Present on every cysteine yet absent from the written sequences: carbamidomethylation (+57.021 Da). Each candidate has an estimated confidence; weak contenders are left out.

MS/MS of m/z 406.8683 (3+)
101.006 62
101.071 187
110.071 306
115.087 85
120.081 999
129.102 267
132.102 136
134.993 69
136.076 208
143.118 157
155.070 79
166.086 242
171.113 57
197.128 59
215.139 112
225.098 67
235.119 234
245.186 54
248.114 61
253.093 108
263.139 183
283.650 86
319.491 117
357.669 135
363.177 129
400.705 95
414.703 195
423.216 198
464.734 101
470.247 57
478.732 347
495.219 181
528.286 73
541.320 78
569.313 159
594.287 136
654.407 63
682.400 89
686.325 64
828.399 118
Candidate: LEHDVPHQPF (prob. 0.99)
Mass error: +0.1 ppm; Share of listed intensity explained: 60%; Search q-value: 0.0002; From protein: Exosome complex exonuclease RRP44 (DIS3, Q9Y2L1); Position in protein: 435-444; Protein's organism: Homo sapiens; Observed mass: 1217.583 Da
Fragment assignments:
ion	m/z
imm. Q	101.071
imm. H	110.071
imm. F	120.081
y1	166.086
int VP	197.128
a2	215.139
int HD-CO	225.098
int PH	235.119
b4 2+	248.114
int HD	253.093
y2	263.139
int PHQ	363.177
b7 2+	414.703
b8 2+	478.732
b4	495.219
b5	594.287
b7	828.399

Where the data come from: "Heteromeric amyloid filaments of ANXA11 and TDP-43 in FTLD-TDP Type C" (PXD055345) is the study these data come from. Taxonomy: Homo sapiens. The sample: material: prefrontal cortex, sarkosyl-insoluble filament extract; clinical group: FTLD-TDP type C; extract: sarkosyl-insoluble, chymotrypsin digest; fraction: 2. Protein digestion was performed with chymotrypsin. Instrument used: Q Exactive Plus. Fragmentation used: HCD.